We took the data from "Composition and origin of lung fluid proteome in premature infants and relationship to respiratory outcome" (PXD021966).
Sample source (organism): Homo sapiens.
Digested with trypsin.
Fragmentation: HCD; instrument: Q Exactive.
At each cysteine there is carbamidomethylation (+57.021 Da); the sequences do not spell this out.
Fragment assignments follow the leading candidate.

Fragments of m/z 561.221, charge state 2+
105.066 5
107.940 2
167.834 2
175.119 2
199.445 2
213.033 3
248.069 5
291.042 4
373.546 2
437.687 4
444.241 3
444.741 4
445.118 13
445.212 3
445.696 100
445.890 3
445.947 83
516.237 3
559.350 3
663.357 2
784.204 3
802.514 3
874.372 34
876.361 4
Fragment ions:
y1 175.12
b2 248.07
y7²⁺ 437.69
y4 516.24
y7 874.37
Candidate: SCPTCPEDR
Confidence in the match: 45%
Measured neutral mass: 1120.427 Da